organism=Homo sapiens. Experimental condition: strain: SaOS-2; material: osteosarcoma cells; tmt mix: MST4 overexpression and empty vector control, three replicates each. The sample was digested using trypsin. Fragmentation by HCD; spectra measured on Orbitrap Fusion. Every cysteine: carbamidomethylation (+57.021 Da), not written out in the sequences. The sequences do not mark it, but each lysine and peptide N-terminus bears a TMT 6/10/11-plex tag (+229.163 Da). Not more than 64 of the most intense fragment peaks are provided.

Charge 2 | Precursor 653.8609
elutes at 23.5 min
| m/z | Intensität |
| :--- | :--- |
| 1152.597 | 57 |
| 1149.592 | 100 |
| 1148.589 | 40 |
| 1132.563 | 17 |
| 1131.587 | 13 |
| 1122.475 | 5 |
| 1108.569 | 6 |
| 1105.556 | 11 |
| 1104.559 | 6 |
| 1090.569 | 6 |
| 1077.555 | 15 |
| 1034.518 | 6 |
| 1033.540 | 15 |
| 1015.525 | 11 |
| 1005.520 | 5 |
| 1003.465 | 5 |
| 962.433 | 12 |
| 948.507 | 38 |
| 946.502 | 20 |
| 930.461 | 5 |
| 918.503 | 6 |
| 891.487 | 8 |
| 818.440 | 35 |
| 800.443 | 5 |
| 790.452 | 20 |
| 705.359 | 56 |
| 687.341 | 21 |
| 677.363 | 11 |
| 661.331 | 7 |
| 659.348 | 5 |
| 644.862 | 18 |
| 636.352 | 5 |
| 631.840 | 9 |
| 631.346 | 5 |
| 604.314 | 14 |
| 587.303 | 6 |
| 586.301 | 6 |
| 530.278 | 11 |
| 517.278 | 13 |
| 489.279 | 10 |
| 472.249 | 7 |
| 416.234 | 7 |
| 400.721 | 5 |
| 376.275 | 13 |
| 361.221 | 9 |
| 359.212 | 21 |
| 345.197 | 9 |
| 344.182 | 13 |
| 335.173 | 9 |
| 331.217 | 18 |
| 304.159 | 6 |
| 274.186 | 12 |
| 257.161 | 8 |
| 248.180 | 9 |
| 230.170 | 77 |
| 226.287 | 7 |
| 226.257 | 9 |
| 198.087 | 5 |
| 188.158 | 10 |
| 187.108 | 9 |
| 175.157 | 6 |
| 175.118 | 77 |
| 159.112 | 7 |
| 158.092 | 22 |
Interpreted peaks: 175.118 = y1 | 274.186 = y2 | 361.221 = y3 | 489.279 = y4 | 891.487 = y8 | 948.507 = y9 | 359.212 = b1 | 416.234 = b2 | 517.278 = b3 | 604.314 = b4 | 705.359 = b5 | 818.440 = b6 | 946.502 = b7 | 1033.540 = b8 | 158.092 = y1-17 | 257.161 = y2-17 | 472.249 = y4-17 | 586.301 = b4-18 | 687.341 = b5-18 | 800.443 = b6-18 | 1015.525 = b8-18 | 331.217 = a1 | 677.363 = a5 | 790.452 = a6 | 918.503 = a7 | 644.862 = precursor-18(2+) | 159.112 = int SV-28 | 187.108 = int SV | 230.170 = whole tag
Peptide call: EGTSTLQSVR 99%
Molecular formula: C51[13C]4H96N15[15N]O20; Monoisotopic mass: 1305.7091 Da; Explained intensity: 56%; Backbone bonds with an ion: 9 of 9; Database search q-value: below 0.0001; From protein: Sorting nexin-11 (SNX11, Q9Y5W9); Residues: 239-248; Species: Homo sapiens; Neutral mass: 1305.707 Da; Stretches of unproven order: none